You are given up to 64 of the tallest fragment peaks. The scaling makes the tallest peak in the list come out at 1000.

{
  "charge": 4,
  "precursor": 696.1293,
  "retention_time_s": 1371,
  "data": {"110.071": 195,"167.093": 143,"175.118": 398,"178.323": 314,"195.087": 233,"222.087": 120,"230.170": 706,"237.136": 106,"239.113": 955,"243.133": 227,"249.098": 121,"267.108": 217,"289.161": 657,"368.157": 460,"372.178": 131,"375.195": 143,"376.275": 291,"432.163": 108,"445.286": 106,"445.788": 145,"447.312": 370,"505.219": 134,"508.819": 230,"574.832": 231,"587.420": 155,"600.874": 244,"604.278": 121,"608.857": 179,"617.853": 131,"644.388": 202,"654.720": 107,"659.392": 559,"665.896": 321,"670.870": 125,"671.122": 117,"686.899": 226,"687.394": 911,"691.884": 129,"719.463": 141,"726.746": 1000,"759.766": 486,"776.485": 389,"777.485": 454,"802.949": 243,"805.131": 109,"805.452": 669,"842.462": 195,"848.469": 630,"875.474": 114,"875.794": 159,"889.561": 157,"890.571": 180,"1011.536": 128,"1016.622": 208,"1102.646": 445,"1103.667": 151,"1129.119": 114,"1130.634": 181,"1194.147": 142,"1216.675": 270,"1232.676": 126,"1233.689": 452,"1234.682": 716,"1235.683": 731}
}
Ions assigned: Imm-H at 110.07; cleaved tag at 230.17; b2 at 239.11; b3 at 368.16; y1 at 376.28; b4 at 505.22; y7++ at 600.87; b5 at 604.28; y8++ at 644.39; y12+++ at 654.72; y4 at 659.39; y18++++ at 670.87; y18++++ iso1 at 671.12; y14+++ at 726.75; y15+++ at 759.77; y11++ at 802.95; y16+++ at 805.45; y17+++ at 848.47; y15-NH3++ at 1130.63
Potential peptides: {"THEHVSEK(tmt)TSESPSK(tmt)PGEK(tmt)": 0.99}
Elemental formula: C111[13C]12H200N29[15N]3O40
Mass error: -1.2 ppm
Backbone bonds with an ion: 11 of 18
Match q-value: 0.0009
From protein: Isoform 5 of Calpastatin (CAST, P20810-5)
Protein positions: 23-41
Organism: Homo sapiens
Order not shown by the fragments: S6-E7, T9-E11, P13-K15, P16-E18

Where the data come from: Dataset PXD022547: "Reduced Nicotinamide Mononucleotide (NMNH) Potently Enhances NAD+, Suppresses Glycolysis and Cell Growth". The sample material stems from Homo sapiens. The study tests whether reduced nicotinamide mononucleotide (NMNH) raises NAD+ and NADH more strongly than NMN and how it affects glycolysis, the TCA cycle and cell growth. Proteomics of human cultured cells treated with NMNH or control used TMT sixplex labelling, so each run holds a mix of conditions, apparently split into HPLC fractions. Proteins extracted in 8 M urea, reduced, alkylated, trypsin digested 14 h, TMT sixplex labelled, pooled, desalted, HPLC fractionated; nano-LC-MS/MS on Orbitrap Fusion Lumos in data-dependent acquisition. Experimental condition: material: cultured cells. Digestion was done with trypsin. For these measurements the instrument was Orbitrap Fusion Lumos and fragmentation was done by HCD.